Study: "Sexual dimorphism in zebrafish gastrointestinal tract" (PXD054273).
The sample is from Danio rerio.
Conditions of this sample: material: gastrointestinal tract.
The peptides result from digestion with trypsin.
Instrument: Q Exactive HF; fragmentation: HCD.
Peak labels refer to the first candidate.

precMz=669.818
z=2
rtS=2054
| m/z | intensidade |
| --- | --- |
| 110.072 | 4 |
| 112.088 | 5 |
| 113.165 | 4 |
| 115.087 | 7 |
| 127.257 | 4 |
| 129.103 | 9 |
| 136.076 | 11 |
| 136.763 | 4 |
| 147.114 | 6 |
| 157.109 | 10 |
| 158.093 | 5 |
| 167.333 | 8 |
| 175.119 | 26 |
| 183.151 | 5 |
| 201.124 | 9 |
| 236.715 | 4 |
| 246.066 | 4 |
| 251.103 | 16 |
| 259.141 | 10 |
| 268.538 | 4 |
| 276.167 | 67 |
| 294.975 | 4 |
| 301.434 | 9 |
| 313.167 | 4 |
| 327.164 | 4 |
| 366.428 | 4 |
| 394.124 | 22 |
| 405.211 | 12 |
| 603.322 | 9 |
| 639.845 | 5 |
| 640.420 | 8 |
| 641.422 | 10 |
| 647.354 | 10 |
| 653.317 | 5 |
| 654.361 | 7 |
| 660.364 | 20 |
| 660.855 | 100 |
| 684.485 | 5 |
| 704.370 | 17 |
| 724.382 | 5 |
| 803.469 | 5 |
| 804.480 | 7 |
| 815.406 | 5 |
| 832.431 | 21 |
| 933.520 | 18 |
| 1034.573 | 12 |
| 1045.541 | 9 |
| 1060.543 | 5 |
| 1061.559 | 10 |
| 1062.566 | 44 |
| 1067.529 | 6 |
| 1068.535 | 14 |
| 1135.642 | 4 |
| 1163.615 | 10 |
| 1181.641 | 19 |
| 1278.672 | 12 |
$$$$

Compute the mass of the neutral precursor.
Evaluating 2 × (m/z − 1.00728) gives 1337.621 Da.

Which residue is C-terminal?
Arginine (R)

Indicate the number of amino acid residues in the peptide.
It contains 12 residues.

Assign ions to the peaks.
y1 at 175.119, b3 at 394.124, y8 at 832.431, y7 at 704.370, a2 at 251.103, imm Y at 136.076, y1-H2O at 157.109, y6 at 603.322, y8-NH3 at 815.406, y10 at 1060.543, imm R-NH3 at 112.088, y1-NH3 at 158.093

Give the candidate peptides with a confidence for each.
{"DYDIQTGGLSNR": "99%"}

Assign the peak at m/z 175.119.
Ion y1 is the peak at m/z 175.119: the last residue (R), charge 1+.

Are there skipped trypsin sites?
Zero.

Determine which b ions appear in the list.
b3.

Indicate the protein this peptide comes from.
Regucalcin (rgn, Q6TLF6), residues 175 to 186.